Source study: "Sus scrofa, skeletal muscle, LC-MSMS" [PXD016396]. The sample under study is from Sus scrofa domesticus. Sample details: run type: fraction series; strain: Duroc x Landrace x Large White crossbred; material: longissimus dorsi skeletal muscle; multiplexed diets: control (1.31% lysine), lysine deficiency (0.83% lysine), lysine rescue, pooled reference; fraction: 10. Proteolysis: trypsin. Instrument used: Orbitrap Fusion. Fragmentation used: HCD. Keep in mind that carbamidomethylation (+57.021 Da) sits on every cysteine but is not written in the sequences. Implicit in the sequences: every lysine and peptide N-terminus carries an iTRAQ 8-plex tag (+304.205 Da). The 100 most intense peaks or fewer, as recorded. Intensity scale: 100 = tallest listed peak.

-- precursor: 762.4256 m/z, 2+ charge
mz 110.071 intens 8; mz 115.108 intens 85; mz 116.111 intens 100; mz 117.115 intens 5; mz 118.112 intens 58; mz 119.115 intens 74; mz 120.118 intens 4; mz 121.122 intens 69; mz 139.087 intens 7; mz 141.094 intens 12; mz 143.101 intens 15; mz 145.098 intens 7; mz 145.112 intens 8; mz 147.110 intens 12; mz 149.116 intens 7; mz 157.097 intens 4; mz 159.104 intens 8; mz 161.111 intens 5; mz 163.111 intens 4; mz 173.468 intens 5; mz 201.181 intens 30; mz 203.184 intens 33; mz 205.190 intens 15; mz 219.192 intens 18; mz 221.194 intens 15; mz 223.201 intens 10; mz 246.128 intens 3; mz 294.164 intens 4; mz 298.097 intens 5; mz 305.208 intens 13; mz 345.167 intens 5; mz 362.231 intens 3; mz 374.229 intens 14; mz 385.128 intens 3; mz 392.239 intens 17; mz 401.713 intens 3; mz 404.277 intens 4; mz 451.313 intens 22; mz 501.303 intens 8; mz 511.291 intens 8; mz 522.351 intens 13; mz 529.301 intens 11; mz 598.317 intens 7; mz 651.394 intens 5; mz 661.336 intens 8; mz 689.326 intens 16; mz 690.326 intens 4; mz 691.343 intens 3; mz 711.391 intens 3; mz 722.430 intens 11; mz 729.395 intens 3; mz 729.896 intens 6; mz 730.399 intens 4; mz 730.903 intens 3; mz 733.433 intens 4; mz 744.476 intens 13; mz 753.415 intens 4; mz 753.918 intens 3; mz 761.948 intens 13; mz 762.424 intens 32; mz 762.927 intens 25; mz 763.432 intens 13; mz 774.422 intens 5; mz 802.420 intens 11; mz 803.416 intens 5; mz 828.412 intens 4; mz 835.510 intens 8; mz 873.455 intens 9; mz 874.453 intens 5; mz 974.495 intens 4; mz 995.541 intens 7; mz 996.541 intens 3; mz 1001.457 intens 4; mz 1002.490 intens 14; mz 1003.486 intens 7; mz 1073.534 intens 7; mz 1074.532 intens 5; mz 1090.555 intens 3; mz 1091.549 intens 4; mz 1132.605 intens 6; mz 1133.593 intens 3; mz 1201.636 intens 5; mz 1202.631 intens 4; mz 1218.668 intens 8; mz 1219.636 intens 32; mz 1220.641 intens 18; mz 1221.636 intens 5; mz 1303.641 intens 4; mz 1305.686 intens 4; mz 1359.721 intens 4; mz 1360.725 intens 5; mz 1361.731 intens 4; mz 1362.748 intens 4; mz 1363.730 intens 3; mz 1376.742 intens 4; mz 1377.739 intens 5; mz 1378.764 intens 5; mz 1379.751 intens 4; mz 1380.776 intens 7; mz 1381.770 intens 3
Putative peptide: SHCIAEAK (99%)
Formula: C51[13C]14H110N18[15N]2O19S
Error: -1.4 ppm
Matched intensity: 61%
Stretches of unproven order: none
Peak identities:
mz,ion
116.111,reporter
115.108,reporter
119.115,reporter
121.122,reporter
118.112,reporter
762.424,p++
762.927,p++ iso1
451.313,y1
392.239,b1
689.326,b3
1002.490,b6
305.208,intact tag
763.432,p++ iso2
522.351,y2
529.301,b2
722.430,y4
802.420,b4
873.455,b5
110.071,imm. H
501.303,a2
661.336,a3
511.291,b2-H2O
835.510,y5
1073.534,b7
995.541,y6
1003.486,b6 iso1
1132.605,y7
651.394,y3
774.422,a4
1074.532,b7 iso1
117.115,reporter
874.453,b5 iso1
803.416,b4 iso1
690.326,b3 iso1
120.118,reporter
753.415,p-H2O++
974.495,a6
996.541,y6 iso1
401.713,b4++
753.918,p-H2O++ iso1